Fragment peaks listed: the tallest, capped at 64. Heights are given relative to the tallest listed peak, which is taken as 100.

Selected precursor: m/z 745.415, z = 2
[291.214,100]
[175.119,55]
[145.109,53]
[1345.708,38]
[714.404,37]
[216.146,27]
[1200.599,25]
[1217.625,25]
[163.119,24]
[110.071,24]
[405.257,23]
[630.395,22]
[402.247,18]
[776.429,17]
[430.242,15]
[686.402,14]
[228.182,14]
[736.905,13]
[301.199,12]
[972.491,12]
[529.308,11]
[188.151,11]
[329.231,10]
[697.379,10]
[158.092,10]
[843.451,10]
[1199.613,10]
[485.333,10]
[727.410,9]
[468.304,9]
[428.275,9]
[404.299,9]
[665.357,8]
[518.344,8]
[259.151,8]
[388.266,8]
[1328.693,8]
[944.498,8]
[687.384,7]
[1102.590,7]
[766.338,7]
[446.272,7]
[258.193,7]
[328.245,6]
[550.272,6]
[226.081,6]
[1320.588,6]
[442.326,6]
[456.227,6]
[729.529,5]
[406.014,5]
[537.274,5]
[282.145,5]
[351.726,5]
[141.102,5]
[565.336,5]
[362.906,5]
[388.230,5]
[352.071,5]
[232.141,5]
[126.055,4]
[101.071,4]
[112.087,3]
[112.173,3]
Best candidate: [iTRAQ4plex]-AIRNDEELNK[iTRAQ4plex] - almost certain
PTMs: an iTRAQ 4-plex tag on the N-terminus and an iTRAQ 4-plex tag on K10
Theoretical neutral mass: 1488.8140 Da
Explained intensity: 43%
Backbone bonds with an ion: 8 of 9
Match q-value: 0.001
Peptide ends: one end was not made by the enzyme
Marked peaks: {"R-17 immonium": 112.087, "tag ion": 145.109, "a1": 188.151, "b1": 216.146, "y1": 291.214, "b2": 329.231, "y2-17": 388.230, "y2": 405.257, "b3-17": 468.304, "b3": 485.333, "y3": 518.344, "b5-17": 697.379, "b5": 714.404, "prec-17^2": 736.905, "y5": 776.429, "b6": 843.451, "a7": 944.498, "b7": 972.491, "b9": 1199.613}

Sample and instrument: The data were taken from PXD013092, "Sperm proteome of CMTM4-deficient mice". Material from Mus musculus was analysed. Recorded for this sample: material: sperm; itraq mix: Cmtm4 knockout and wild type. Enzyme used for proteolysis: trypsin. Measurements were performed with Q Exactive as the instrument.